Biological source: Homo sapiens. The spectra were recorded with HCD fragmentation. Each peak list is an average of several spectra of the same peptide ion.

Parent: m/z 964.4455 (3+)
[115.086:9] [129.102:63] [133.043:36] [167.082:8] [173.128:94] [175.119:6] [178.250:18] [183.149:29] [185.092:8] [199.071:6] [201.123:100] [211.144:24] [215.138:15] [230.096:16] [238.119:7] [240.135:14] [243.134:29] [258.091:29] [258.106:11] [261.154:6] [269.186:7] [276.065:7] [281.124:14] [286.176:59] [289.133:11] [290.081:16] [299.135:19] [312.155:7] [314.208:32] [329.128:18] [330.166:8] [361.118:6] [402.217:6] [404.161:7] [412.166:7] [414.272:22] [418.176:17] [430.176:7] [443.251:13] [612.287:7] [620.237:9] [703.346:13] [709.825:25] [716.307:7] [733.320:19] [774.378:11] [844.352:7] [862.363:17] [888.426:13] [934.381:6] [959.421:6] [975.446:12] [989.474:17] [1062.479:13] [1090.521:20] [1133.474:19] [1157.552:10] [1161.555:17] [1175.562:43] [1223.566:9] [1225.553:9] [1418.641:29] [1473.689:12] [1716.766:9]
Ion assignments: 201.123 b2 | 173.128 a2 | 286.176 y3 | 1175.562 b10 | 133.043 immonium C(cam) | 314.208 b3 | 1418.641 y13 | 258.091 internal-PC[Carbamidomethyl] | 183.149 internal-LP-CO | 243.134 internal-LE | 709.825 y13++ | 211.144 internal-LP | 414.272 y4 | 1090.521 y10 | 299.135 internal-PSN | 329.128 internal-PC[Carbamidomethyl]A | 1161.555 y11 | 989.474 y9 | 418.176 internal-C[Carbamidomethyl]EK | 230.096 internal-PC[Carbamidomethyl]-CO | 290.081 internal-C[Carbamidomethyl]E | 215.138 internal-LE-CO | 281.124 internal-PSN-H2O | 443.251 b4 | 1062.479 b9 | 703.346 y6 | 888.426 y8 | 1473.689 b13 | 289.133 internal-C[Carbamidomethyl]K | 1157.552 b10-H2O | 1716.766 y16 | 330.166 internal-LES | 167.082 internal-PS-H2O | 185.092 internal-PS | 404.161 internal-DC[Carbamidomethyl]K | 312.155 internal-LES-H2O | 430.176 internal-PC[Carbamidomethyl]AT | 276.065 internal-DC[Carbamidomethyl] | 934.381 b8 | 361.118 internal-AC[Carbamidomethyl]E | 402.217 internal-C[Carbamidomethyl]KL
Proposed sequence: SLLESEDC[Carbamidomethyl]KLPSNPC[Carbamidomethyl]ATTNAC[Carbamidomethyl]EKPIG
Estimated probability: 0.99
Modified residues: carbamidomethylation on C8, carbamidomethylation on C15 and carbamidomethylation on C21 | Molecular formula: C118H195N33O45S3 | Explained intensity: 76% | Source protein: Keratin, type I cuticular Ha3-II (KRT33B, Q14525) | Residues: 358-383 | Organism: Homo sapiens | Order not shown by the fragments: S1-L2, S5-C8, P11-N13, P14-C15, N19-A20, C21-E22, P24-G26